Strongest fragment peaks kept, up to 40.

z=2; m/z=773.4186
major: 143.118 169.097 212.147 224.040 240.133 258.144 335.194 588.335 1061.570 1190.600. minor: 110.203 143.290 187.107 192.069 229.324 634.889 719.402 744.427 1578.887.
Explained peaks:
169.097,b(2)-H2O
187.107,b(2)
240.133,b(3)-H2O
258.144,b(3)
335.194,y(3)
588.335,y(6)
744.427,y(8)
1061.570,y(11)
Sequences that fit:
#1 VSAVGAGIM(+15.99)GVPGVTSK - probable, 90%
Molecular formula: C66H116N18O22S | Calculated monoisotopic mass: 1544.8232 Da | Mass error: -0.4 ppm | Share of listed intensity explained: 68% | Bonds covered: 6 of 16 | Neutral mass: 1544.823 Da | Order taken from the database: V1-S2, V4-A6, G7-M9, G10-V11, P12-V14, T15-K17

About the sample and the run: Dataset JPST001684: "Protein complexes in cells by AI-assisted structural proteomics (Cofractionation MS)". This sample is of Bacillus subtilis subsp. subtilis str. 168 origin. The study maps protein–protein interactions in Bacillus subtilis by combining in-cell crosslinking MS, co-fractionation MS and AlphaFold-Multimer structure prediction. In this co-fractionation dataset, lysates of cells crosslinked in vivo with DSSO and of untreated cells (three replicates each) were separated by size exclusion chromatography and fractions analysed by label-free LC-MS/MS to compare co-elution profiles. Recorded for this sample: strain: 168. Digest: trypsin. The instrument was Q Exactive.